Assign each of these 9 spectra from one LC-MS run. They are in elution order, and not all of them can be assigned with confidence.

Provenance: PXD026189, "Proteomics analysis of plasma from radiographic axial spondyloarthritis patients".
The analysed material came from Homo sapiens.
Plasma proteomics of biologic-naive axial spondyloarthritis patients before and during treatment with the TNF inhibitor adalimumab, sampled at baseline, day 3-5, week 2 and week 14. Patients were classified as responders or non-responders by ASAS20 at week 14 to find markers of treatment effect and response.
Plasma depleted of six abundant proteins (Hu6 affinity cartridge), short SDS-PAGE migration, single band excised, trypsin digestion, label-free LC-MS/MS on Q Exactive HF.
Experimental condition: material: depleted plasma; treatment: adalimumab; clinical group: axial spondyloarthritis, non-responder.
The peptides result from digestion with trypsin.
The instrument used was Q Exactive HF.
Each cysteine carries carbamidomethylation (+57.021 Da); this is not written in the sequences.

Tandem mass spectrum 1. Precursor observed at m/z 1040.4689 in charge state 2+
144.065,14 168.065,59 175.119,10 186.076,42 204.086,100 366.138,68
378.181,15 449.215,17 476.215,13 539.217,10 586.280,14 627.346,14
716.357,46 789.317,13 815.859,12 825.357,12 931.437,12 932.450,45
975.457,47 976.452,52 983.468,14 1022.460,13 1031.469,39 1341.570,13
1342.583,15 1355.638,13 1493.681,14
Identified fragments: 975.46 (y_17(2+)), 1031.47 (precursor-NH3(2+)), 449.22 (y_4), 378.18 (y_3), 586.28 (y_5), 1493.68 (b_13), 789.32 (b_7), 815.86 (b_14(2+)), 931.44 (y_16-NH3(2+))
Best hit: EAMERGDYTLNNVHACAK at M+1
Match confidence: 0.90

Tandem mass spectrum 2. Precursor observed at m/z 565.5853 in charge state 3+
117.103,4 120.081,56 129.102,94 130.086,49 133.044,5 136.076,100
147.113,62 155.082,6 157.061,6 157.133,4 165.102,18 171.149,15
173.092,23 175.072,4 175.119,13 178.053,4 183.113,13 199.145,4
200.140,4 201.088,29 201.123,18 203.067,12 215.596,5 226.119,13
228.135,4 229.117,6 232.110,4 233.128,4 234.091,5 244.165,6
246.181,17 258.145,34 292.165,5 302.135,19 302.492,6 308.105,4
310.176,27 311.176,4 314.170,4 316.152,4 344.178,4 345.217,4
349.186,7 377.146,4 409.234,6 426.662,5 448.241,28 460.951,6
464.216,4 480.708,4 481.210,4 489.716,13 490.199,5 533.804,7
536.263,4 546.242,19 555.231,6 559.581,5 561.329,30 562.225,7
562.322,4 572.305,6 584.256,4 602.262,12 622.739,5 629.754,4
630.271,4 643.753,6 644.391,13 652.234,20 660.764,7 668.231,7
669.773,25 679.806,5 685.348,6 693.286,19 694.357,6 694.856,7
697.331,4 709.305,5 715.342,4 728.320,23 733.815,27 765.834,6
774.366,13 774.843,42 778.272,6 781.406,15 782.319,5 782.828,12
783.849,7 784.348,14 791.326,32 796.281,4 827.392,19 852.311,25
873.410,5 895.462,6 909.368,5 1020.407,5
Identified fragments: 136.08 (imm(Y)), 129.10 (y_1-H2O), 147.11 (y_1), 130.09 (y_1-NH3), 791.33 (y_13(2+)), 310.18 (y_2), 733.82 (y_12(2+)), 852.31 (b_7), 669.77 (y_11(2+)), 693.29 (b_12(2+)), 201.12 (a_2), 782.83 (y_13-NH3(2+)), 562.23 (b_10(2+)), 660.76 (y_11-H2O(2+)), 572.31 (y_4), 229.12 (b_2), 643.75 (b_11(2+)), 559.58 (precursor-H2O(3+)), 782.32 (y_13-H2O(2+)), 426.66 (b_7(2+)), 292.17 (y_2-H2O), 133.04 (imm(C(cam)))
Best hit: LDKACEPGVDYVYK plus a calcium ion in place of two protons (+37.947 Da), site not determined
Match confidence: 0.90

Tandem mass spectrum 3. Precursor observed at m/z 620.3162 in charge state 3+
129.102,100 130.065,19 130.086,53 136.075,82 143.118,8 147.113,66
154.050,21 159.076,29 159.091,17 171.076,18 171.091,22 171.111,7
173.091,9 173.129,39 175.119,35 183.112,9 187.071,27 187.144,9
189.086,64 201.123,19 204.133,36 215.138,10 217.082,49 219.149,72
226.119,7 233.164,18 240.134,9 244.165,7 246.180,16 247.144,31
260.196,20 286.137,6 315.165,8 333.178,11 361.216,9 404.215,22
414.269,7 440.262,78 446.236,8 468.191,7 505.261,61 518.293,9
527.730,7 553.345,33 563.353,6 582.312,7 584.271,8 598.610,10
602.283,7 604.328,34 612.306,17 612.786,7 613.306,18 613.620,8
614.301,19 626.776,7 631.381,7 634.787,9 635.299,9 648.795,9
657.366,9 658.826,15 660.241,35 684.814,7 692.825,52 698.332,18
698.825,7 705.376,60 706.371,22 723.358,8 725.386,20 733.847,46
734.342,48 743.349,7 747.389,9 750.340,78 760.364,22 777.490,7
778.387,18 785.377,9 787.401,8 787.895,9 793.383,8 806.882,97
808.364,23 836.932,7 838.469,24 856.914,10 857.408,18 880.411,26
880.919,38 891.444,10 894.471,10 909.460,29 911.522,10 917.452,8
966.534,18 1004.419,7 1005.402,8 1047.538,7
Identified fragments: 129.10 (y_1-H2O), 147.11 (y_1), 130.09 (y_1-NH3), 734.34 (b_13(2+) iso1), 733.85 (b_13(2+)), 159.08 (a_2), 187.07 (b_2), 614.30 (precursor-H2O(3+)), 778.39 (y_13-H2O(2+)), 857.41 (b_15(2+) iso1), 698.33 (b_12(2+)), 246.18 (y_2), 658.83 (y_11(2+)), 856.91 (b_15(2+)), 648.80 (b_11(2+)), 787.40 (y_13(2+)), 836.93 (y_14(2+)), 777.49 (y_7), 468.19 (b_8(2+)), 563.35 (y_5), 286.14 (b_3)
Best hit: DAVEKPQEFTIVAFVK + a potassium ion in place of a proton (+37.956 Da) (site open)
Match confidence: 0.90

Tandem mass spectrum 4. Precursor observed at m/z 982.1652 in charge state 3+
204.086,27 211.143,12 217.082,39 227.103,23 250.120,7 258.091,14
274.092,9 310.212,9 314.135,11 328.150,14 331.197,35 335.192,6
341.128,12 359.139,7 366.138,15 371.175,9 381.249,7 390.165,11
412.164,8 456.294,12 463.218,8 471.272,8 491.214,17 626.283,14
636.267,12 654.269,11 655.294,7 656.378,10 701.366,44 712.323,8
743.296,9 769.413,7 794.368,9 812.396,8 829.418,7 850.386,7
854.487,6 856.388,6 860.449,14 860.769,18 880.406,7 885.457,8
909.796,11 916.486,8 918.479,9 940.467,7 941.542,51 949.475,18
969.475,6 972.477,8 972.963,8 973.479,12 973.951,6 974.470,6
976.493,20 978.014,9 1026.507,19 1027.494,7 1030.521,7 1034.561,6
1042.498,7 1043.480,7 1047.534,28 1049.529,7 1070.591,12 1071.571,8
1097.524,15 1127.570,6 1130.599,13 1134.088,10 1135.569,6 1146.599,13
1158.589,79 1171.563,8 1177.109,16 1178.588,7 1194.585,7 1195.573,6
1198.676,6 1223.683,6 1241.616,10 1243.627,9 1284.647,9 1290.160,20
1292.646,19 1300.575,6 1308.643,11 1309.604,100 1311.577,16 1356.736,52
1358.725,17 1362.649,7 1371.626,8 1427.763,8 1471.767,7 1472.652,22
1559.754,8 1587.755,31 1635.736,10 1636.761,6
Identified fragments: 1158.59 (b_11), 1356.74 (y_12), 701.37 (y_6), 331.20 (y_3), 1587.76 (b_15), 1047.53 (y_9), 976.49 (y_8), 1146.60 (y_10), 1130.60 (a_11), 456.29 (b_4), 341.13 (int. PCT-H2O), 314.14 (int. PSQ[Deamidated]), 656.38 (int. PLVAFQ), 1241.62 (b_23-H2O(2+)), 310.21 (int. PLV), 371.18 (int. PCI), 1559.75 (a_15), 916.49 (b_8), 1427.76 (y_13), 812.40 (y_7-NH3), 359.14 (int. PCT), 829.42 (y_7), 940.47 (b_18-NH3(2+)), 381.25 (int. APLV), 769.41 (b_7), 1049.53 (b_20-NH3(2+)), 1030.52 (b_10)
Best hit: SVLRPSQ[Deamidated]FGGQPCTAPLVAFQPCIPSK at M+1
Match confidence: 0.90

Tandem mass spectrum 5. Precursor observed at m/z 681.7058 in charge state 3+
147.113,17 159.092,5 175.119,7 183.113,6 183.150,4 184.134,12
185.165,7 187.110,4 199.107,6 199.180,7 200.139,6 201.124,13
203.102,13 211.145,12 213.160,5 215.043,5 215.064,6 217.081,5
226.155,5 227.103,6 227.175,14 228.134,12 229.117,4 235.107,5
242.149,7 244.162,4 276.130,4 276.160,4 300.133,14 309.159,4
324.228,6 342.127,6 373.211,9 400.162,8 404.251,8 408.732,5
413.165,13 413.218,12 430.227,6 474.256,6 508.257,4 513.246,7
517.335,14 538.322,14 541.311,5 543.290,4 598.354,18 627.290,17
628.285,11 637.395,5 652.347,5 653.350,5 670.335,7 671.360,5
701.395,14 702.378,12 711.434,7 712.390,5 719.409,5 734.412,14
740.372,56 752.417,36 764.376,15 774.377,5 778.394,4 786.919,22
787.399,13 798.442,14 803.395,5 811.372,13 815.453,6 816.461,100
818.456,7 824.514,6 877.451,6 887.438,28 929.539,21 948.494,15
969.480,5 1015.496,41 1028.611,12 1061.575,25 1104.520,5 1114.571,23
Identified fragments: 816.46 (y_6), 740.37 (b_6), 1015.50 (b_8), 887.44 (b_7), 1114.57 (b_9), 929.54 (y_7), 627.29 (b_5), 147.11 (y_1), 701.40 (y_5-H2O), 300.13 (int. PW[Oxidation]), 517.34 (y_4), 798.44 (y_6-H2O), 211.15 (int. LP), 413.22 (int. LPW[Oxidation]), 702.38 (y_5-NH3), 1028.61 (y_8), 228.13 (int. IN), 404.25 (y_3), 400.16 (b_3), 185.17 (int. VL-CO), 513.25 (b_4), 200.14 (int. IN-CO), 235.11 (a_2), 159.09 (imm(W)), 213.16 (int. VL), 408.73 (y_6(2+)), 719.41 (y_5), 541.31 (int. PW[Oxidation]LK), 183.15 (int. LP-CO), 276.16 (y_2), 508.26 (b_8(2+))
Best hit: DFHINLFQVLPW[Oxidation]LKEK
Match confidence: 0.75

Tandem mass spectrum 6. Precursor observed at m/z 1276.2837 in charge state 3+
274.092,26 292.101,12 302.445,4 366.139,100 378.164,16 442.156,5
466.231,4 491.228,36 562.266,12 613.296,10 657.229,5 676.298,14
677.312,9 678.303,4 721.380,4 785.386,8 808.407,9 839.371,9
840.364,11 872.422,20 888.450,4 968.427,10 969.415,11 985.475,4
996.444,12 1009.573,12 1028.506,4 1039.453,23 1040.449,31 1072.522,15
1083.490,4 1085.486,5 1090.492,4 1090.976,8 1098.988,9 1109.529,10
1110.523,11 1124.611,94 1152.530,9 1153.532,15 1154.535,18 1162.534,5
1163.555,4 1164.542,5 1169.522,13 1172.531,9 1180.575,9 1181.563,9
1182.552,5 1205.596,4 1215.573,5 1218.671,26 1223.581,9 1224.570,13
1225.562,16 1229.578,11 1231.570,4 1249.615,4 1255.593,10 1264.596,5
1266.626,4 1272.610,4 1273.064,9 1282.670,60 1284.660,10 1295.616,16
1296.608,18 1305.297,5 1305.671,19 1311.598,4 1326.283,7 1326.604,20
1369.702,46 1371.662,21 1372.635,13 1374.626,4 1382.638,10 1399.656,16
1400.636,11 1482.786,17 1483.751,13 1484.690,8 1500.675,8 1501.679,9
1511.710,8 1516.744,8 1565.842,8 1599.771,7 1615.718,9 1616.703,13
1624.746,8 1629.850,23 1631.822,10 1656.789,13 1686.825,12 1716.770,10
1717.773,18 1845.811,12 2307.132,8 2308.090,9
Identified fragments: 1282.67 (y_12), 1369.70 (y_13), 1218.67 (y_12-CH4SO), 1629.85 (y_15), 872.42 (y_8), 1482.79 (y_14), 378.16 (y_3-NH3), 1295.62 (b_11), 1072.52 (y_10), 996.44 (b_8), 1109.53 (b_9), 613.30 (y_5), 1382.64 (b_12), 1180.58 (b_10), 1098.99 (b_19(2+)), 1172.53 (b_20(2+)), 785.39 (y_7), 1624.75 (b_14), 466.23 (y_4), 1272.61 (b_22(2+)), 1163.56 (b_10-NH3), 1090.49 (b_19-NH3(2+))
Best hit: FATTFYQHLADSKNDN[Deamidated]DNIFLSPLSISTAFAM[Oxidation]TK at M+1
Match confidence: 0.55
Not ruled out: FATTFYQHLADSKNDNDN[Deamidated]IFLSPLSISTAFAM[Oxidation]TK at M+1, 0.30

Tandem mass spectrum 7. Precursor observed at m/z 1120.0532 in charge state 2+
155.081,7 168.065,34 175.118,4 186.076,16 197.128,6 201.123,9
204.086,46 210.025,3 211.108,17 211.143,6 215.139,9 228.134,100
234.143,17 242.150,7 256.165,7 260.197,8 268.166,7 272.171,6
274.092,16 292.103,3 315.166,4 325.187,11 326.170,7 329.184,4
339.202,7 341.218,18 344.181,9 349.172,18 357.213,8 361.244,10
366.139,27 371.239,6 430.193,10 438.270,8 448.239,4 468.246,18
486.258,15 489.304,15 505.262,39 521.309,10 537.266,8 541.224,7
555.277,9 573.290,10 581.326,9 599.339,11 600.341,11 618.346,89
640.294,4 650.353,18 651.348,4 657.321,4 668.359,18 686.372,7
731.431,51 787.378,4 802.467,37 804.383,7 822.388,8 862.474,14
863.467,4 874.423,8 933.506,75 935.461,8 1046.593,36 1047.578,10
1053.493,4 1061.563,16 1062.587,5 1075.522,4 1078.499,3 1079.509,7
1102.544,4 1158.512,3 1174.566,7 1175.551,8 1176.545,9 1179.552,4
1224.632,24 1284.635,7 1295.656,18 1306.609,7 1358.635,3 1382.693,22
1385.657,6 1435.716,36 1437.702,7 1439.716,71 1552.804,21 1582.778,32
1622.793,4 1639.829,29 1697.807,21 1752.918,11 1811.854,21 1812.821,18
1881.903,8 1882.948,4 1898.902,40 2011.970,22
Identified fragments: 228.13 (b_2), 618.35 (y_5), 933.51 (y_8), 731.43 (y_6), 802.47 (y_7), 1046.59 (y_9), 1435.72 (y_12), 1582.78 (y_13), 2011.97 (y_17), 1697.81 (y_14), 1811.85 (y_15), 341.22 (b_3), 211.11 (b_2-NH3), 489.30 (y_4), 600.34 (y_5-H2O), 361.24 (y_3), 430.19 (int. LSND), 201.12 (int. LS), 215.14 (int. TI), 260.20 (y_2), 804.38 (b_7), 242.15 (int. QL), 197.13 (int. TI-H2O), 657.32 (b_6), 329.18 (int. QLS), 640.29 (b_6-NH3), 315.17 (int. LSN)
Best hit: VQLSNDFD[Dehydrated]EYIMAIEQTIK
Match confidence: 0.55
Not ruled out: VQLSNDFDE[Dehydrated]YIMAIEQTIK, 0.35
The fragments leave the site open.

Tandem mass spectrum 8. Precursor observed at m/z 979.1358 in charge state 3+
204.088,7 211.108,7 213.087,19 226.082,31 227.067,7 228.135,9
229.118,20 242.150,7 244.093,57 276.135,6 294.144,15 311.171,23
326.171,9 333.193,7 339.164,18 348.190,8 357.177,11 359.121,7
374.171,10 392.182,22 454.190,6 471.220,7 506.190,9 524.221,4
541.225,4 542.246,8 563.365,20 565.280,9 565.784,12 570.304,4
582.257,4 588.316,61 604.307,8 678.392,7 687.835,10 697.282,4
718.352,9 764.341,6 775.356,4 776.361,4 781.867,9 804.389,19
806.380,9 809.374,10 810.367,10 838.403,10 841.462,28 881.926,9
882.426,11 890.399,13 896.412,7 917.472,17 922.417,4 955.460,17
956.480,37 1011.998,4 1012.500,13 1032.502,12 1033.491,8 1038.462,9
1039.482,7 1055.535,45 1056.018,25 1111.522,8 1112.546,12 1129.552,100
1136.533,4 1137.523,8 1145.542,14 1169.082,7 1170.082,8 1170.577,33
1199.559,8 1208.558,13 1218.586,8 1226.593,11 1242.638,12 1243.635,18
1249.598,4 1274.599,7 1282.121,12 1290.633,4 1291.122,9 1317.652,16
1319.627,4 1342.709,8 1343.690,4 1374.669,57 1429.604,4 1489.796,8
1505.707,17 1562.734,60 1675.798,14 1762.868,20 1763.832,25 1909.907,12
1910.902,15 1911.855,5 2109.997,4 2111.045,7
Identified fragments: no assignments
Best hit: not identified

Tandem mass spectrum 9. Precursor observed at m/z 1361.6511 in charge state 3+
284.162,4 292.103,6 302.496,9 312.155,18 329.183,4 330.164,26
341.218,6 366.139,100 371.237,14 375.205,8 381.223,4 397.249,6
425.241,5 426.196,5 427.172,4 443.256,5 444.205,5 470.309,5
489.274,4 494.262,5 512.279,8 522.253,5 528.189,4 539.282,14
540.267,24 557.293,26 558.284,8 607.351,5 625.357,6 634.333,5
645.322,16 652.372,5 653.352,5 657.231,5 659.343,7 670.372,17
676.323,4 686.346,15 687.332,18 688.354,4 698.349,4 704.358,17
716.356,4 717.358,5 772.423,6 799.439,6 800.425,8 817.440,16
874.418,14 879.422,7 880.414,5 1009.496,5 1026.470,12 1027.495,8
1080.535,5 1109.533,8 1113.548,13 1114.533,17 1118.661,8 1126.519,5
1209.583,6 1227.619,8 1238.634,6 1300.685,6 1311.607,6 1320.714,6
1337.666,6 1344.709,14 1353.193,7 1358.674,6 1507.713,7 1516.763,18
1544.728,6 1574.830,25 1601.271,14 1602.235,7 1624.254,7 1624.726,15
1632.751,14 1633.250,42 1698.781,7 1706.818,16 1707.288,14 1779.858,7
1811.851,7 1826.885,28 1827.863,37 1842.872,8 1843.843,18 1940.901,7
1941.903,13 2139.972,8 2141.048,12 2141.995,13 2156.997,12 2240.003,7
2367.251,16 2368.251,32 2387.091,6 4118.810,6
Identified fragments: 1633.25 (y_28(2+)), 1827.86 (y_15), 557.29 (b_5), 330.16 (b_3), 540.27 (b_5-NH3), 312.16 (b_3-H2O), 670.37 (b_6), 1114.53 (y_9), 817.44 (b_7), 645.32 (int. PATLFD), 1706.82 (y_29(2+)), 1624.73 (y_28-NH3(2+)), 539.28 (b_5-H2O), 1941.90 (y_16), 1026.47 (y_17-H2O(2+)), 2141.05 (b_19), 800.43 (b_7-NH3), 1842.87 (b_16), 512.28 (y_4), 1027.50 (y_8), 1227.62 (y_10), 1624.25 (y_28-H2O(2+)), 1811.85 (y_31-NH3(2+)), 397.25 (y_3), 799.44 (b_7-H2O), 341.22 (int. INL), 1358.67 (y_11), 2387.09 (y_20), 1209.58 (y_10-H2O), 1544.73 (y_12), 625.36 (y_5), 443.26 (b_4), 444.21 (int. DTIN), 653.35 (b_6-NH3), 652.37 (b_6-H2O), 425.24 (b_4-H2O), 329.18 (int. TIN)
Best hit: IDTINLFPATLFDAYM[Oxidation]VAQNPGEWMLSCQNLN[Deamidated]HLK at M+1
Match confidence: 0.80
Not ruled out: IDTINLFPATLFDAYM[Oxidation]VAQ[Deamidated]NPGEWMLSCQNLN[Deamidated]HLK, 0.05
The 1 Da shift has two readings: isotope or deamidation.